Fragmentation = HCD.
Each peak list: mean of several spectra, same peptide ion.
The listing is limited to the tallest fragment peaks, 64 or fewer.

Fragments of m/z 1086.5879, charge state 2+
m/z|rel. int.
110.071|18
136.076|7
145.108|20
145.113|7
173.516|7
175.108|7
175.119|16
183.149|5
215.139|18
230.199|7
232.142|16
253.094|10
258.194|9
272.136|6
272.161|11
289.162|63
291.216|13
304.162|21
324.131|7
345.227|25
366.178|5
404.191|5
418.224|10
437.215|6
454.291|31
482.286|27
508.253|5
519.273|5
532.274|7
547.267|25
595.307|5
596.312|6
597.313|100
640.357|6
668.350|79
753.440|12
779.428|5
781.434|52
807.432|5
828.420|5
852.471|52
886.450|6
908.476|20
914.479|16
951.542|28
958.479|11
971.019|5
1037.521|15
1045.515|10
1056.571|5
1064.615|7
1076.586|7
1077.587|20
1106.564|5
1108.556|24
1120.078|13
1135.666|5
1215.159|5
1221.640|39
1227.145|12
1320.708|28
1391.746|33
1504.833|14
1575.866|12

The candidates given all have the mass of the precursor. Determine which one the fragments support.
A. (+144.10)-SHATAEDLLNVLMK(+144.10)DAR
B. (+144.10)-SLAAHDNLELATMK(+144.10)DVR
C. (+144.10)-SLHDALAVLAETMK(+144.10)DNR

(C)
Matched b and y ions by option: 3 for A, 7 for B and 24 for C.

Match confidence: 99%
Peak annotations:
imm. H 110.071
intact tag 145.108
y1 175.119
b1 232.142
internal HD 253.094
y2-17 272.136
y2 289.162
internal HDA 324.131
b2 345.227
internal LHD 366.178
y3 404.191
internal LHDA 437.215
a3 454.291
b3 482.286
internal MK(+144.10)D 519.273
b4 597.313
a5 640.357
b5 668.350
a6 753.440
y13-18^2+ 779.428
b6 781.434
y5 807.432
b7 852.471
y6 908.476
y15^2+ 914.479
b8 951.542
y16^2+ 971.019
y7 1037.521
b9 1064.615
precursor-18^2+ 1077.587
y8 1108.556
b10 1135.666
y9 1221.640
y10 1320.708
y11 1391.746
y12 1504.833
y13 1575.866